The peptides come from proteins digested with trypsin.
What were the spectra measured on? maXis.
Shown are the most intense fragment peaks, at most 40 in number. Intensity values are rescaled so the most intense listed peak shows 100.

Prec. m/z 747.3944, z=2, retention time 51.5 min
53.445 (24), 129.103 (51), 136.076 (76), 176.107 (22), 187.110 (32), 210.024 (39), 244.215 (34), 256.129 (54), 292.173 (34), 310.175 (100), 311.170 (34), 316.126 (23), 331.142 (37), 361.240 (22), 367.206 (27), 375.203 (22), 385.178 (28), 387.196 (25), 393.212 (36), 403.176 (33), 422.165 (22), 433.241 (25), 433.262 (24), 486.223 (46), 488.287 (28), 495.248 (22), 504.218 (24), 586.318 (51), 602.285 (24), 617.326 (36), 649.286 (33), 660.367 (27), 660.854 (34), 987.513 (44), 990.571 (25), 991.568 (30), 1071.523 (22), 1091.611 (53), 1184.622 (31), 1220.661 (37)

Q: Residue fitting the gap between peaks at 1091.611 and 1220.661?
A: Difference 129.050, in line with glutamate (E) (residue mass 129.043).

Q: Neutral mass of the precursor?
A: Evaluating 2 × (m/z − 1.00728) gives 1492.774 Da.

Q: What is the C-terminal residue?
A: Lysine, K.

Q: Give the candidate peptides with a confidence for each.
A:
#1 SSVETYKLYIYK (confidence 99%)

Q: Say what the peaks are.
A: 310.175 is y2, 586.318 is y4, 990.571 is y7, 1091.611 is y8, 1220.661 is y9, 660.367 is y10++, 403.176 is b4, 1071.523 is b9, 1184.622 is b10, 129.103 is y1-H2O, 256.129 is b3-H2O, 385.178 is b4-H2O, 486.223 is b5-H2O, 649.286 is b6-H2O, 375.203 is internal TYK-H2O, 393.212 is internal TYK, 136.076 is Imm-Y, 991.568 is y7 13C

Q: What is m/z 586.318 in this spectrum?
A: At m/z 586.318: y4, corresponding to the last 4 residues (YIYK), charge 1+.

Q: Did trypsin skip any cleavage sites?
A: Yes; the enzyme missed 1, after K7.

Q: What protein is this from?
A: Histone H2B (CHLRE_13g591200v5, A8IW84), residues 63 to 74; it is shared, with other genes numbering 1.

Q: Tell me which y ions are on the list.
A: y2, y4, y7, y8, y9 and y10.